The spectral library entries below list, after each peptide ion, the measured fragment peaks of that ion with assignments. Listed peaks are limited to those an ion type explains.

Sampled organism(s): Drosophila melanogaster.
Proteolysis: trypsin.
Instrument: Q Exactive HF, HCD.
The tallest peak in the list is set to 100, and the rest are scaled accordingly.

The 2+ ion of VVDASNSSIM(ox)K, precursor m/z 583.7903
86.10:21 imm(L/I)|129.10:13 y1-H2O|147.11:8 y1|171.15:100 a2|199.14:38 b2|294.15:11 y2|314.17:10 b3|782.37:9 y7
853.40:8 y8|904.43:40 y9-CH4SO|968.44:47 y9
Posterior probability: 99%

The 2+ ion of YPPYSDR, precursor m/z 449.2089
70.07:100 imm(P)|88.04:4 imm(D)|112.09:2 imm(R-NH3)|136.08:49 imm(Y)|158.09:7 y1-NH3|175.12:37 y1|233.13:32 a2|261.12:9 b2
272.14:7 y2-H2O|319.15:14 y5++|367.68:41 y6++|377.18:5 y3|463.18:2 internal-PYSD|540.24:7 y4|620.27:2 y5-NH3|637.29:59 y5
Posterior probability: 95%

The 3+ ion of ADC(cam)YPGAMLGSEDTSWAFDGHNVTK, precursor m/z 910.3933
187.07:26 b2|226.12:36 internal-PGA|319.11:9 a3|347.10:100 b3|357.16:35 internal-PGAM|391.16:26 internal-AFDG|461.27:17 y4|655.35:41 y6
770.38:18 y7|917.45:35 y8|988.49:35 y9|1101.50:15 y21-H2O++|1110.51:68 y21++|1174.56:22 y10|1261.58:19 y11|1362.63:19 y12
1477.68:14 y13|1606.72:8 y14|1750.76:30 y16
Posterior probability: 99%